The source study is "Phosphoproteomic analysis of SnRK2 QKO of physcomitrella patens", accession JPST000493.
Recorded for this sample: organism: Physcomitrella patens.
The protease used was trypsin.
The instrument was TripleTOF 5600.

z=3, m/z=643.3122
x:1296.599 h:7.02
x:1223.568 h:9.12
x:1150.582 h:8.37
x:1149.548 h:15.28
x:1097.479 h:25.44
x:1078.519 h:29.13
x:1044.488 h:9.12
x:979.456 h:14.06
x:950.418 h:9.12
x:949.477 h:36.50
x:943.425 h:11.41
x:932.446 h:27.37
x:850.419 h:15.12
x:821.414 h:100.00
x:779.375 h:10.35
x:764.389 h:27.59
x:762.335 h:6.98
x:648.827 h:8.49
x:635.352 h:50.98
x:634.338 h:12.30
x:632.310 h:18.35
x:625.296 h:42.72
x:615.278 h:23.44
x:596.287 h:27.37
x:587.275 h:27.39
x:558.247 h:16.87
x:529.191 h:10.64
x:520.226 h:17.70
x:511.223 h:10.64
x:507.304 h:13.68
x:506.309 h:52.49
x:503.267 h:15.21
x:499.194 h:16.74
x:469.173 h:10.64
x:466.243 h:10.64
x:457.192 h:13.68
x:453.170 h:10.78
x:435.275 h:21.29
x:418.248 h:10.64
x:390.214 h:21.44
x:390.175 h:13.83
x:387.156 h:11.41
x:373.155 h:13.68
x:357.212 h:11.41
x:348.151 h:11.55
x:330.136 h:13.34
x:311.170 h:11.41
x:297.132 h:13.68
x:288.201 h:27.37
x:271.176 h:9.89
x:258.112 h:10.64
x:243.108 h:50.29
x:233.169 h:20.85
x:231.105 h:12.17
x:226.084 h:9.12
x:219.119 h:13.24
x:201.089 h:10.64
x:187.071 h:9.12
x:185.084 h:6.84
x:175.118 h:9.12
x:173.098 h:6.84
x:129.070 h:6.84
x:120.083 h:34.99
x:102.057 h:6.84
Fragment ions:
mz,ion
175.118,y(1)
288.201,y(2)
435.275,y(3)
506.309,y(4)
635.352,y(5)
764.389,y(6)
821.414,y(7)
949.477,y(8)
1078.519,y(9)
1149.548,y(10)
1296.599,y(11)
648.827,y(11)^2+
243.108,b(3)
390.175,b(4)
503.267,b(5)
632.310,b(6)
779.375,b(7)
850.419,b(8)
979.456,b(9)
271.176,y(2)-NH3
418.248,y(3)-NH3
932.446,y(8)-NH3
466.243,y(8)-H2O^2+
226.084,b(3)-NH3
373.155,b(4)-NH3
615.278,b(6)-NH3
762.335,b(7)-NH3
187.071,internal-GE
201.089,internal-AE
120.083,Imm-F
Candidate: NGAFIEFAEQGEEAFLR (confidence 0.99)
Theoretical neutral mass: 1926.9112 Da | Matched intensity: 59% | Backbone bonds with an ion: 14 of 16 | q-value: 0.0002 | Residues the ladder does not order: N1-A3